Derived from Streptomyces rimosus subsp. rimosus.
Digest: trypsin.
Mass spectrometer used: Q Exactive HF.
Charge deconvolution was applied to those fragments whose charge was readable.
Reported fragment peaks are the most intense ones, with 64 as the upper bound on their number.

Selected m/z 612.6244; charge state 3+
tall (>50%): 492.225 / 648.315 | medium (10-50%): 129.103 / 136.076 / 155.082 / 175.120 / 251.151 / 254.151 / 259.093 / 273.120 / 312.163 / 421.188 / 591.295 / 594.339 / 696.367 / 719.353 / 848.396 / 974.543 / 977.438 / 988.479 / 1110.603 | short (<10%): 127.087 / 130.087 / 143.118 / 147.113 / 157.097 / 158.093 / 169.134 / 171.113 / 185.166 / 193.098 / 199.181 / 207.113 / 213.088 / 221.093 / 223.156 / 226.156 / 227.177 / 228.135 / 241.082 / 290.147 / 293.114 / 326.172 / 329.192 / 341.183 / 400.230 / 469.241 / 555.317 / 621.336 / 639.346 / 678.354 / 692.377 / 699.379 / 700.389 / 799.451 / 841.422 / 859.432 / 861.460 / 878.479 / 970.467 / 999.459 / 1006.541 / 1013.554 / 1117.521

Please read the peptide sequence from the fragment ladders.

Precursor: m/z 612.6244; charge: 3+; neutral mass: 1834.851 Da.

y-ion series, C-terminus onward, starting at 19.018 (water plus a proton):
y1 175.120: +156.102 = R
y2 290.147: +115.027 = D
y3 421.188: +131.041 = M
y4 492.225: +71.037 = A
y5 591.295: +99.070 = V
y6 648.315: +57.020 = G
y7 719.353: +71.038 = A
y8 848.396: +129.043 = E
y9 977.438: +129.042 = E
How far from the last y ion to MH+? 858.42 = a stretch that the mass alone does not identify

Series: b; read from: N-terminus; start: a proton (1.007):
b2 155.082: +154.075 = a gap, perhaps G + P
b3 254.151: +99.069 = V
b4 341.183: +87.032 = S
b5 469.241: +128.058 = Q
b7 639.346: +170.105 = a gap, perhaps A + V, or G + L/I
b8 696.367: +57.021 = G
b9 859.432: +163.065 = Y
b10 988.479: +129.047 = E
b11 1117.521: +129.042 = E

Sequence with mass gaps: [154.075]VSQ[170.105]GYEEAGVAMDR.

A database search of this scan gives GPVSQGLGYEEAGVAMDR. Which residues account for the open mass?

154.075 Da is GP, whose residues add up to 154.074.
170.105 Da is GL, whose residues add up to 170.106.
Calculated mass 1834.852 Da; observed 1834.851 Da.

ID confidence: 99%
Identified fragments: 648.32 (y6), 492.23 (y4), 719.35 (y7), 175.12 (y1), 136.08 (imm. Y), 848.40 (y8), 421.19 (y3), 129.10 (internal GV-CO), 591.30 (y5), 155.08 (b2), 988.48 (b10), 254.15 (b3), 273.12 (y2-NH3), 259.09 (internal EE), 696.37 (b8), 977.44 (y9), 193.10 (internal GY-CO), 678.35 (b8-H2O), 621.34 (b7-H2O), 228.14 (internal GLG), 1117.52 (b11), 143.12 (internal GL-CO), 841.42 (b9-H2O), 127.09 (a2), 469.24 (b5), 171.11 (internal GL), 241.08 (internal EE-H2O), 859.43 (b9), 341.18 (b4), 221.09 (internal GY), 970.47 (b10-H2O), 290.15 (y2), 158.09 (y1-NH3), 157.10 (internal GV), 639.35 (b7), 293.11 (internal YE), 226.16 (a3)